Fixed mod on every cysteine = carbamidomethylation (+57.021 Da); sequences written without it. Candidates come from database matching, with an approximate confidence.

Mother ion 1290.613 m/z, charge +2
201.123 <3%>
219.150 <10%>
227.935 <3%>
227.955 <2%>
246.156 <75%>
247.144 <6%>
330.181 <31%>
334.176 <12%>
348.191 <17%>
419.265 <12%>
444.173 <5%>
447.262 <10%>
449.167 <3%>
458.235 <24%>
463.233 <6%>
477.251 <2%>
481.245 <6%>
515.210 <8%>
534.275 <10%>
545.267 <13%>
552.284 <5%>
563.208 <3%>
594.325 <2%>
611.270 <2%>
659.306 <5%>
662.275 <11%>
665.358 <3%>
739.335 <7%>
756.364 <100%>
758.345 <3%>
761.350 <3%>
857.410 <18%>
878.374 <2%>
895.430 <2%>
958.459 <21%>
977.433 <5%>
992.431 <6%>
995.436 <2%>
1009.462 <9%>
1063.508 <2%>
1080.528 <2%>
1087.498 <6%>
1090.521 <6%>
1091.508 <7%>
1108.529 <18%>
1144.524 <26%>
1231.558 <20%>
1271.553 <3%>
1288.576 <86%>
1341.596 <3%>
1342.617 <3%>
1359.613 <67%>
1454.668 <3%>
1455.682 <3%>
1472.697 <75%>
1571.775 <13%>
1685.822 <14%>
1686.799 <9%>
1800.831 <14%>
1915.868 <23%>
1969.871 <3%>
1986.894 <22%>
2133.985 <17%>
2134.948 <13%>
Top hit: LSFVFADDNVLAGSGETTPNSPDAR (confidence 99%)
Calculated mass: 2579.2140 Da
Backbone bonds with an ion: 21 of 24
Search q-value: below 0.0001
Protein: DUF1302 domain-containing protein (MXAN_2659, Q1D8Z5)
Measured neutral mass: 2579.211 Da
Residues the ladder does not order: L1-S2, P22-D23, A24-R25
Peak assignments:
201.123 <3%> = b2
219.150 <10%> = FV-CO internal
227.935 <3%> = unassigned
227.955 <2%> = unassigned
246.156 <75%> = y2
247.144 <6%> = FV internal
330.181 <31%> = b3-H2O
334.176 <12%> = SFV internal
348.191 <17%> = b3
419.265 <12%> = a4
444.173 <5%> = DDNV internal
447.262 <10%> = b4
449.167 <3%> = FADD internal
458.235 <24%> = y4
463.233 <6%> = unassigned
477.251 <2%> = unassigned
481.245 <6%> = SFVF internal
515.210 <8%> = unassigned
534.275 <10%> = unassigned
545.267 <13%> = y5
552.284 <5%> = unassigned
563.208 <3%> = unassigned
594.325 <2%> = b5
611.270 <2%> = unassigned
659.306 <5%> = y6
662.275 <11%> = unassigned
665.358 <3%> = b6
739.335 <7%> = y7-NH3
756.364 <100%> = y7
758.345 <3%> = unassigned
761.350 <3%> = unassigned
857.410 <18%> = y8
878.374 <2%> = unassigned
895.430 <2%> = b8
958.459 <21%> = y9
977.433 <5%> = unassigned
992.431 <6%> = b9-NH3
995.436 <2%> = unassigned
1009.462 <9%> = b9
1063.508 <2%> = unassigned
1080.528 <2%> = a10
1087.498 <6%> = y10
1090.521 <6%> = b10-H2O
1091.508 <7%> = b10-NH3
1108.529 <18%> = b10
1144.524 <26%> = y11
1231.558 <20%> = y12
1271.553 <3%> = y13-NH3
1288.576 <86%> = y13
1341.596 <3%> = y14-H2O
1342.617 <3%> = unassigned
1359.613 <67%> = y14
1454.668 <3%> = y15-H2O
1455.682 <3%> = y15-NH3
1472.697 <75%> = y15
1571.775 <13%> = y16
1685.822 <14%> = y17
1686.799 <9%> = unassigned
1800.831 <14%> = y18
1915.868 <23%> = y19
1969.871 <3%> = y20-NH3
1986.894 <22%> = y20
2133.985 <17%> = y21
2134.948 <13%> = unassigned

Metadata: The sample comes from Myxococcus xanthus DK 1622. Experimental condition: strain: DK1622 derivative. The sample was digested using trypsin. The data come from Q Exactive.